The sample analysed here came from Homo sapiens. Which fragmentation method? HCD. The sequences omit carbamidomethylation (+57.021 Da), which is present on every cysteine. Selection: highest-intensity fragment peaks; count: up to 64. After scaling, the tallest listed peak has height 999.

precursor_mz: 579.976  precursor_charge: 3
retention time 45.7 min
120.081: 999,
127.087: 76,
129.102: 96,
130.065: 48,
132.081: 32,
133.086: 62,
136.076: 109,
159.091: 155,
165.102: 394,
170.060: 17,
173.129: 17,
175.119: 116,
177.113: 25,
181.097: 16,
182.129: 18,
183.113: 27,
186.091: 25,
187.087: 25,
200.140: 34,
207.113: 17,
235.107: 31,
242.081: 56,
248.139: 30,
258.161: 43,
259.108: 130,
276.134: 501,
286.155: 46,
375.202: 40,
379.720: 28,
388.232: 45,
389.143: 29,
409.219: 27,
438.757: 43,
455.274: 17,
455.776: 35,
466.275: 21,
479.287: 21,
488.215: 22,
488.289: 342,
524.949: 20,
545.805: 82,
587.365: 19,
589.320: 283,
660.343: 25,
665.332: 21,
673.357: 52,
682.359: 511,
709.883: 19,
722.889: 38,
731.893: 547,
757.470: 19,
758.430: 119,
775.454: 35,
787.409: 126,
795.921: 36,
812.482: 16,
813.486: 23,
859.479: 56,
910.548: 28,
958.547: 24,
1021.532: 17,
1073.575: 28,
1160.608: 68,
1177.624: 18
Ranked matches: {"FQVWSDVTPLRFSR": 0.99}
Modified residues: none
Peak identities:
- y1, 175.12
- y3, 409.22
- y6, 775.45
- y6++, 388.23
- y7++, 438.76
- y8++, 488.29
- y9++, 545.81
- y10, 1177.62
- y10++, 589.32
- y11++, 682.36
- y12++, 731.89
- y13++, 795.92
- b2, 276.13
- b3, 375.20
- y6-NH3, 758.43
- y6-NH3++, 379.72
- y7-NH3, 859.48
- y8-NH3, 958.55
- y8-H2O++, 479.29
- y9-NH3, 1073.58
- y10-NH3, 1160.61
- y11-H2O++, 673.36
- y12-H2O++, 722.89
- y13-NH3++, 787.41
- b2-NH3, 259.11
- a2, 248.14
- FS-CO internal, 207.11
- FS internal, 235.11
- VW-CO internal, 258.16
- VW internal, 286.16
- WSD internal, 389.14
- VWSD internal, 488.22
- imm(F), 120.08
- imm(W), 159.09